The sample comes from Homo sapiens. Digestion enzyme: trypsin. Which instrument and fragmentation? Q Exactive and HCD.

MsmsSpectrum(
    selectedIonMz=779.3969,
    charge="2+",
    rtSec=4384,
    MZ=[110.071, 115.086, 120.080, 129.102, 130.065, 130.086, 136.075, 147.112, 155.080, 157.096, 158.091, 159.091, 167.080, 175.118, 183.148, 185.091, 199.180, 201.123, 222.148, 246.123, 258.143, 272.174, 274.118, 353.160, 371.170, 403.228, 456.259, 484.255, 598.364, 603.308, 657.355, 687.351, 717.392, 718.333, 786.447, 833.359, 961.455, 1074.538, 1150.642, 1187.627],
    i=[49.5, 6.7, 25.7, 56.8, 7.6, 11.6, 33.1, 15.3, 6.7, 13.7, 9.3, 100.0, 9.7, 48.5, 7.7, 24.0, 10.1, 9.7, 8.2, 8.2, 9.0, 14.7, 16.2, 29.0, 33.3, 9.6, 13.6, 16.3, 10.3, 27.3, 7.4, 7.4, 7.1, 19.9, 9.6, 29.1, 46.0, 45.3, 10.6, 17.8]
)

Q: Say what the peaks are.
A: 175.118 y1 +R; 403.228 y3 +VE; 603.308 y5 +AE; 718.333 y6 +D; 833.359 y7 +D; 961.455 y8 +K; 1074.538 y9 +I; 1187.627 y10 +I; 687.351 y11^2+ +W; 185.091 b2 +PS; 371.170 b3 +W; 484.255 b4 +I; 158.091 y1-NH3; 167.080 b2-H2O; 353.160 b3-H2O; 157.096 a2; 456.259 a4; 246.123 int SW-CO; 274.118 int SW; 159.091 Imm-W

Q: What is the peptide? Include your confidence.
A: PSWIIKDDAEVER
Estimated confidence: 0.99

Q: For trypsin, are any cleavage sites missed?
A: 1 missed, following K6.